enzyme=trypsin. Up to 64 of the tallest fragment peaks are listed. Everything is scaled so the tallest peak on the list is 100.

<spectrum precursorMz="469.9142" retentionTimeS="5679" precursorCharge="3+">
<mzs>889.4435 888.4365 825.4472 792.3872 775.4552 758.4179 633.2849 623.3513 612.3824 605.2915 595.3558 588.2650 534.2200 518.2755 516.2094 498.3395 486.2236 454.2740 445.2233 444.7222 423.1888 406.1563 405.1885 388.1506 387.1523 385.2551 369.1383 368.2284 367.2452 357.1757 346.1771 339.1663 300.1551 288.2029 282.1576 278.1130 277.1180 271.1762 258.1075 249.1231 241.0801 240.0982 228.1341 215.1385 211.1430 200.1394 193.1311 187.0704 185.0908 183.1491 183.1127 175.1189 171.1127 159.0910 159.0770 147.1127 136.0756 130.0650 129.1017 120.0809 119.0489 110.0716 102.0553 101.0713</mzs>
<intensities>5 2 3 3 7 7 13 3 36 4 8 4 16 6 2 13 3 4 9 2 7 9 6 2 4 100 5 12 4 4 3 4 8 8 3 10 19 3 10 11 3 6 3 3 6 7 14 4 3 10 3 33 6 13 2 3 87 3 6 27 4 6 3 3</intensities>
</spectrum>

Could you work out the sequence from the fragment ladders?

The precursor m/z of 469.9142 at charge 3+ translates to a neutral mass of 1406.721 Da.

Beginning at water plus a proton (19.018), read the y ions from the C-terminus:
y1 175.1189: +156.1011 = R
y2 288.2029: +113.0840 = L/I
y3 385.2551: +97.0522 = P
y4 498.3395: +113.0844 = L/I
y5 612.3824: +114.0429 = N
How far from the last y ion to MH+? 795.35 = an open gap

Take a proton (1.007) as the start and read the b series from the N-terminus:
b2 277.1180: +276.1107 = a gap (could be E + F, in either order)
b3 406.1563: +129.0383 = E
b4 534.2200: +128.0637 = Q
b5 633.2849: +99.0649 = V

The complement of y 612.3824 lies 163.07 from b 633.2849: Y

Result: (276.1107 Da)EQVYNLPLR, incomplete where a mass is shown. I and L are not distinguished.

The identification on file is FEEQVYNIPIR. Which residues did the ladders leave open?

The gap of 276.1107 is FE, calculated 276.111.
Calculated mass 1406.719 Da; observed 1406.721 Da.

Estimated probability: 99%
Marked peaks:
ion	m/z
y3	385.2551
imm. Y	136.0756
y5	612.3824
y1	175.1189
imm. F	120.0809
b2	277.1180
b4	534.2200
y3 2+	193.1311
b5	633.2849
y4	498.3395
y3-NH3	368.2284
a2	249.1231
int(EQ)	258.1075
int(YN)	278.1130
int(IP-CO)	183.1491
b3	406.1563
y2	288.2029
y5-NH3	595.3558
y6-NH3	758.4179
int(QV-CO)	200.1394
int(EQ-H2O)	240.0982
int(IP)	211.1430
int(EEQ-H2O)	369.1383
int(EQV)	357.1757
a5	605.2915
int(EQV-H2O)	339.1663
y3-H2O	367.2452
int(EEQ)	387.1523
int(QV)	228.1341
imm. E	102.0553
y2-NH3	271.1762
imm. Q	101.0713
b4-H2O	516.2094
b3-H2O	388.1506